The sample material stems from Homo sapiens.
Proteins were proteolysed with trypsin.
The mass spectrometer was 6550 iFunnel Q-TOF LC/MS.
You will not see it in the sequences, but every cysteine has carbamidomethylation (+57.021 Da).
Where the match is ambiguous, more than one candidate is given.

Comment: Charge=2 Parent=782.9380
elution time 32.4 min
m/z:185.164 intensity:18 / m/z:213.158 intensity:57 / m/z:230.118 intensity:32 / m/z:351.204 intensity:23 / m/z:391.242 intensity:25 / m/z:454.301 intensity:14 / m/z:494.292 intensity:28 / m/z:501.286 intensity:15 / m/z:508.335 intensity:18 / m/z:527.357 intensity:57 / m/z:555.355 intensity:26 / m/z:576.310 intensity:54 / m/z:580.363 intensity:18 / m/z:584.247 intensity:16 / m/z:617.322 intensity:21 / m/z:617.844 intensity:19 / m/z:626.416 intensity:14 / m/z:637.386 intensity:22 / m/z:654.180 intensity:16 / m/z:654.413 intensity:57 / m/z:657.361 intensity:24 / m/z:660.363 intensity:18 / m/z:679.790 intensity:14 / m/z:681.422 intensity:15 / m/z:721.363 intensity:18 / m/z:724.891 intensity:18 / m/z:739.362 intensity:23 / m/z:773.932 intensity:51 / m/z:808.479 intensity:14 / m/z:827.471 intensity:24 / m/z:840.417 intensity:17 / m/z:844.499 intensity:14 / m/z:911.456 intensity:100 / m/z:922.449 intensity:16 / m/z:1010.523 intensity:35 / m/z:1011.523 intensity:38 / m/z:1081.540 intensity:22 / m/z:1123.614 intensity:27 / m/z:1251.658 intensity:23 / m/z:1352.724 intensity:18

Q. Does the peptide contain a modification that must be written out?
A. Negative.

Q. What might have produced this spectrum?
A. VLTQLVATYPQGFK 0.99

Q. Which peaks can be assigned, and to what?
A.
y(3)	351.204
y(5)	576.310
y(6)	739.362
y(7)	840.417
y(8)	911.456
y(9)	1010.523
y(10)	1123.614
y(11)	1251.658
y(12)	1352.724
b(2)	213.158
b(5)	555.355
b(6)	654.413
y(11)-H2O^2	617.322
y(13)-NH3^2	724.891
b(6)-NH3	637.386
b(8)-H2O	808.479
a(2)	185.164
a(6)	626.416
p-H2O^2	773.932
y(9)+i	1011.523

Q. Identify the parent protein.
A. Cytochrome P450 4F2 (CYP4F2, P78329), residues 76 to 89 (not unique: other genes encoding it, 1).

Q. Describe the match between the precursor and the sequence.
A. Calculated m/z: 782.9403; error: -3.0 ppm.

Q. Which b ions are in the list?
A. b2, b5 and b6.

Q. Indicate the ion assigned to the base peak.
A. The signal at m/z 911.456 is annotated y(8): the last 8 residues (ATYPQGFK), charge 1+.